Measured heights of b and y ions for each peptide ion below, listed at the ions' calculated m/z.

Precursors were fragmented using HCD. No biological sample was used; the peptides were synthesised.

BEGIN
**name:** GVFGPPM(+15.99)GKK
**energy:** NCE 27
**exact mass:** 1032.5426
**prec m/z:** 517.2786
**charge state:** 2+
Mass	Relative	Annotation
887.444	0.014	b9
877.460	0.293	y8
759.349	0.005	b8
730.392	0.412	y7
702.328	0.008	b7
673.370	0.314	y6
576.317	0.049	y5
555.293	0.012	b6
488.768	0.023	y9++
479.265	0.008	y4
458.240	0.009	b5
439.234	1.000	y8++
365.699	0.125	y7++
361.187	0.092	b4
337.189	0.150	y6++
332.229	0.017	y3
304.166	0.079	b3
288.662	0.002	y5++
275.208	0.003	y2
157.097	0.115	b2
147.113	0.039	y1
END

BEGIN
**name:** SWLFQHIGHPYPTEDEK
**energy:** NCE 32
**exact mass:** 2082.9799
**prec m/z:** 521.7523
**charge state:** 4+
Mass	Relative	Annotation
1285.606	0.012	y11
1172.522	0.033	y10
1115.500	0.010	y9
1106.553	0.011	b9
978.441	0.178	y8
969.494	0.019	b8
912.473	0.006	b7
905.942	0.017	y15++
881.389	0.074	y7
849.400	0.097	y14++
799.389	0.016	b6
775.865	0.086	y13++
718.325	1.000	y6
711.836	0.295	y12++
683.838	0.013	b11++
666.323	0.015	y16+++
643.307	0.060	y11++
621.273	0.101	y5
604.297	0.286	y15+++
602.307	0.012	b10++
586.765	0.049	y10++
566.602	0.141	y14+++
558.254	0.023	y9++
553.780	0.066	b9++
520.225	0.054	y4
517.579	0.013	y13+++
489.724	0.211	y8++
474.893	0.018	y12+++
441.198	0.025	y7++
391.182	0.074	y3
387.203	0.066	b3
359.666	0.175	y6++
276.155	0.345	y2
274.119	0.692	b2
147.113	0.132	y1
END

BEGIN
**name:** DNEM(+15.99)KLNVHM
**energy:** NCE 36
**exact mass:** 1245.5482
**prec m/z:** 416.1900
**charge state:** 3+
Mass	Relative	Annotation
861.377	0.021	b7
741.408	0.048	y6
613.313	0.178	y5
500.229	0.373	y4
480.726	0.063	b8++
444.725	0.114	y7++
431.192	0.033	b7++
386.186	0.175	y3
371.207	0.173	y6++
359.120	0.024	b3
307.160	0.017	y5++
287.117	0.673	y2
230.077	0.139	b2
150.058	1.000	y1
END

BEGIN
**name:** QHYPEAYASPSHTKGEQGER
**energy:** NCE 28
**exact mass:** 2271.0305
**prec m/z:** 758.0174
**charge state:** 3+
Mass	Relative	Annotation
1312.624	0.010	y12
1225.592	0.031	y11
1041.507	0.015	y9
1003.964	0.434	y18++
922.432	1.000	y17++
904.448	0.049	y8
873.906	0.039	y16++
809.384	0.076	y15++
803.401	0.040	y7
773.866	0.047	y14++
726.321	0.034	b6
692.334	0.055	y13++
675.306	0.056	y6
656.816	0.036	y12++
613.300	0.064	y11++
521.257	0.025	y9++
489.242	0.027	y4
429.188	0.211	b3
266.125	0.174	b2
175.119	0.016	y1
END

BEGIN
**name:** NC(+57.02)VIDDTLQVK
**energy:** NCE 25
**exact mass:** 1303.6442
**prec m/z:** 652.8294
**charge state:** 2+
Mass	Relative	Annotation
1190.609	0.003	y10
1158.546	0.012	b10
1059.478	0.014	b9
1030.578	0.618	y9
931.509	1.000	y8
818.425	0.539	y7
717.287	0.012	b6
703.398	0.117	y6
602.260	0.022	b5
595.808	0.091	y10++
588.372	0.082	y5
515.793	0.007	y9++
487.324	0.038	y4
487.233	0.096	b4
466.258	0.010	y8++
374.240	0.071	y3
374.149	0.639	b3
275.081	0.901	b2
246.181	0.073	y2
147.113	0.067	y1
END

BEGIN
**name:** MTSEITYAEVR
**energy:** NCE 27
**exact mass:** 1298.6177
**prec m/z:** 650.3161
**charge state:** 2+
Mass	Relative	Annotation
1168.584	0.181	y10
1067.537	0.772	y9
980.505	0.189	y8
851.462	0.454	y7
826.365	0.006	b7
738.378	1.000	y6
663.302	0.020	b6
637.330	0.338	y5
584.796	0.021	y10++
562.254	0.055	b5
474.267	0.188	y4
449.170	0.196	b4
426.235	0.021	y7++
403.230	0.082	y3
320.127	0.019	b3
274.187	0.105	y2
233.095	0.301	b2
175.119	0.046	y1
END

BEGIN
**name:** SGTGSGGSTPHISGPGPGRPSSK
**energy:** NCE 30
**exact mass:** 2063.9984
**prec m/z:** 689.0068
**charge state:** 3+
Mass	Relative	Annotation
1373.728	0.028	y14
1139.617	0.057	y12
1026.533	0.296	y11
989.490	0.022	y22++
960.980	0.085	y21++
939.501	0.140	y10
926.396	0.015	b11
910.456	0.896	y20++
881.945	0.646	y19++
872.922	0.062	b20++
838.429	1.000	y18++
824.395	0.015	b19++
809.918	0.335	y17++
785.426	0.031	y8
781.408	0.146	y16++
737.892	0.112	y15++
728.405	0.072	y7
687.368	0.455	y14++
638.841	0.052	y13++
570.312	0.049	y12++
513.770	0.074	y11++
470.254	0.039	y10++
447.183	0.023	b6
441.743	0.084	y9++
418.230	0.101	y4
390.162	0.052	b5
364.706	0.024	y7++
303.130	0.062	b4
246.108	0.215	b3
147.113	0.019	y1
145.061	0.123	b2
END

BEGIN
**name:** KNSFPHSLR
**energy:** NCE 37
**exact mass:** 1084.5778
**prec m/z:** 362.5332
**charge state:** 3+
Mass	Relative	Annotation
843.447	0.037	y7
756.415	0.076	y6
609.347	1.000	y5
512.294	0.634	y4
477.246	0.076	b4
378.711	0.011	y6++
375.235	0.924	y3
330.177	0.023	b3
305.177	0.391	y5++
288.203	0.148	y2
256.651	0.472	y4++
243.145	0.054	b2
175.119	0.572	y1
END

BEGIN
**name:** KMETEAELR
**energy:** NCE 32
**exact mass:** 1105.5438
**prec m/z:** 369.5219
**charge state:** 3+
Mass	Relative	Annotation
619.276	0.088	b5
617.325	0.056	y5
490.233	0.104	b4
488.283	0.598	y4
417.246	0.670	y3
389.185	0.121	b3
288.203	1.000	y2
260.143	0.113	b2
175.119	0.865	y1
END

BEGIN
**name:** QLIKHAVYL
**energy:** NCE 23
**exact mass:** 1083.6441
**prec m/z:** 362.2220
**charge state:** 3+
Mass	Relative	Annotation
790.493	0.128	b7
691.425	0.082	b6
478.800	0.063	y8++
477.282	0.207	b8++
422.258	0.060	y7++
395.750	0.204	b7++
346.216	0.076	b6++
295.165	0.218	y2
242.150	0.064	b2
132.102	1.000	y1
END

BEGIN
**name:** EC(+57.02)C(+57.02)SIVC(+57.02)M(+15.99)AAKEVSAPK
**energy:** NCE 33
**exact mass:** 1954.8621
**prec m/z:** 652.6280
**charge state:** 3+
Mass	Relative	Annotation
1306.649	0.054	y12
1207.581	0.165	y11
1047.550	0.177	y10
900.515	0.214	y9
833.902	0.371	y15++
829.478	0.189	y8
758.441	0.289	y7
753.886	0.382	y14++
710.370	0.325	y13++
653.828	0.740	y12++
630.346	0.194	y6
604.294	0.728	y11++
524.279	0.088	y10++
501.303	0.086	y5
450.761	0.056	y9++
402.235	0.134	y4
379.724	0.074	y7++
315.203	0.163	y3
290.081	0.216	b2
244.166	1.000	y2
147.113	0.368	y1
END